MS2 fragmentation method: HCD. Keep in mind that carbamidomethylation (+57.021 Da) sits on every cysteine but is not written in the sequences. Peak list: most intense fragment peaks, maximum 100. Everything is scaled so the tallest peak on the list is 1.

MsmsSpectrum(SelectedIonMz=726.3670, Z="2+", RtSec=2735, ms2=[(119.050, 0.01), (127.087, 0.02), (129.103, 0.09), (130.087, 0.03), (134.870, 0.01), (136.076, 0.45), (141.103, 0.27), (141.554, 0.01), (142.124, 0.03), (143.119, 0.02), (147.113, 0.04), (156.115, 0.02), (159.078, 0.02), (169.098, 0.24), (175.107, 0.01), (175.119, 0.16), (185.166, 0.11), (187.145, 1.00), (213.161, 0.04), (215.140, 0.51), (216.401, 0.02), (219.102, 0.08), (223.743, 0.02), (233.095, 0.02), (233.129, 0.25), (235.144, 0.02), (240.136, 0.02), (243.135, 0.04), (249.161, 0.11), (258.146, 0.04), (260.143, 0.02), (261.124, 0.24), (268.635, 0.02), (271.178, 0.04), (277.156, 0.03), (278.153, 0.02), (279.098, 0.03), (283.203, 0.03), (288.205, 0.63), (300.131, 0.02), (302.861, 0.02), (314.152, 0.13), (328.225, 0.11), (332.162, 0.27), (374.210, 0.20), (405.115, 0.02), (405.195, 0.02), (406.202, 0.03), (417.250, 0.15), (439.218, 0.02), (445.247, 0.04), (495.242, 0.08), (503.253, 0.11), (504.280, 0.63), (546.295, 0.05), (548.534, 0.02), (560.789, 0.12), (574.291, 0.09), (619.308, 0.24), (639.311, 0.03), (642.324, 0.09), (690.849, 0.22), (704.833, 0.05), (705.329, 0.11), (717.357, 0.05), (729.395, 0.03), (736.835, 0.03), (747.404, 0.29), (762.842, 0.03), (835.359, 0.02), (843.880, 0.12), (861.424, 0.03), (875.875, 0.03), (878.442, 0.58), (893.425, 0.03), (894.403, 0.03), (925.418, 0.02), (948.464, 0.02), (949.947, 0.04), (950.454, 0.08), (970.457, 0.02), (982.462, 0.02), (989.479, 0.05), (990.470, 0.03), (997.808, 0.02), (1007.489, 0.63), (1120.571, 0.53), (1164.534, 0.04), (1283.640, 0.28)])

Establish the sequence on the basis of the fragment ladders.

The neutral mass of the precursor (m/z 726.3670, 2+) is 1450.719 Da.

y-ion ladder, read starting at the C-terminus, from H2O plus a proton (19.018):
y1 175.119: +156.101 = R
y2 288.205: +113.086 = L/I
y3 417.250: +129.045 = E
y4 504.280: +87.030 = S
y5 619.308: +115.028 = D
y6 747.404: +128.096 = K
y7 878.442: +131.038 = M
y8 1007.489: +129.047 = E
y9 1120.571: +113.082 = L/I
y10 1283.640: +163.069 = Y
From the last y ion to the intact peptide (MH+): 168.09 = perhaps A + P (order unknown)

In the b series, reading runs from the N-terminus and begins at a proton (1.007):
b2 169.098: +168.091 = perhaps A + P (order unknown)
b3 332.162: +163.064 = Y
b4 445.247: +113.085 = L/I
b5 574.291: +129.044 = E
b6 705.329: +131.038 = M
b8 948.464: +243.135 = perhaps D + K, or R + S (order unknown)
b10 1164.534: +216.070 = perhaps D + T, or E + S (order unknown)
MH+ minus water minus the last b ion: 269.18 = perhaps L/I + R (order unknown)

What the steps support is [168.091 Da]YLEMKDSELR; they leave the rest open. L = Leu or Ile.

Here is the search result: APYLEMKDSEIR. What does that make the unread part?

168.091 Da is AP, whose residues add up to 168.090.
Its calculated mass is 1450.713 Da, and the precursor gives 1450.719.

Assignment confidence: secure
Matched peaks: {"1007.489": "y8", "504.280": "y4", "288.205": "y2", "878.442": "y7", "1120.571": "y9", "215.140": "internal-LE-CO", "136.076": "imm Y", "747.404": "y6", "1283.640": "y10", "332.162": "b3", "141.103": "a2", "233.129": "internal-PY-CO", "169.098": "b2", "619.308": "y5", "261.124": "internal-PY", "690.849": "y11++", "374.210": "y6++", "175.119": "y1", "417.250": "y3", "314.152": "b3-H2O", "560.789": "y9++", "249.161": "internal-YL-CO", "503.253": "internal-PYLE", "705.329": "b6", "574.291": "b5", "642.324": "y10++", "495.242": "y8-H2O++", "717.357": "prec-H2O++", "546.295": "a5", "989.479": "y8-H2O", "1164.534": "b10", "271.178": "y2-NH3", "243.135": "internal-LE", "445.247": "b4", "729.395": "y6-H2O", "277.156": "internal-YL", "406.202": "internal-YLE", "861.424": "y7-NH3", "639.311": "b11++", "990.470": "y8-NH3", "948.464": "b8", "260.143": "internal-MK"}